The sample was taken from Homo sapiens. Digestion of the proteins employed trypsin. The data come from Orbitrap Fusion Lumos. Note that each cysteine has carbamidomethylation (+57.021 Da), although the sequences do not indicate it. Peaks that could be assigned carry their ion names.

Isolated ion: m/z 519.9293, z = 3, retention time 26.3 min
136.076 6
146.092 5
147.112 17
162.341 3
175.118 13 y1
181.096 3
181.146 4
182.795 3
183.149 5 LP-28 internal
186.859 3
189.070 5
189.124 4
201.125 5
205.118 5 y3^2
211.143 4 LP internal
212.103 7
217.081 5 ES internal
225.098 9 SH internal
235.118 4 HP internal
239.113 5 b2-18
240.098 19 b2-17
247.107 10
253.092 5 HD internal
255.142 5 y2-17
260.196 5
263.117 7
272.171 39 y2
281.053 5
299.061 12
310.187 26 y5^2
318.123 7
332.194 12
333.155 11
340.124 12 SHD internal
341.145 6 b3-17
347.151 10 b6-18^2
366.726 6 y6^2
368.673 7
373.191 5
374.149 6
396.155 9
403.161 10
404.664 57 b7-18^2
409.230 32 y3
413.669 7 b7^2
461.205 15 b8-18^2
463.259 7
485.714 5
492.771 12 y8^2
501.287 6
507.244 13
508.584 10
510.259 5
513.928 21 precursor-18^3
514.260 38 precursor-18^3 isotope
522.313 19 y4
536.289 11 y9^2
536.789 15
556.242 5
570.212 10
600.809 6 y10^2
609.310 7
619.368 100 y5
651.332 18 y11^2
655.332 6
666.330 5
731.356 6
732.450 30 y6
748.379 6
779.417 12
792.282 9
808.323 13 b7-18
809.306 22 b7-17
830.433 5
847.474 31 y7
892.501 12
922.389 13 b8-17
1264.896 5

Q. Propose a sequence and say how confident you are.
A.
- QQTESHDLPLHPR - 0.99

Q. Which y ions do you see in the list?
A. y1, y2, y3, y4, y5, y6, y7, y8, y9, y10 and y11.

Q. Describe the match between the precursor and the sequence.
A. The calculated value is m/z 519.9305, and the resulting error is -2.2 ppm.

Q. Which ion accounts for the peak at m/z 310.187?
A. m/z: 310.187 | Ion: y5^2 | Description: the last 5 residues (PLHPR), charge 2+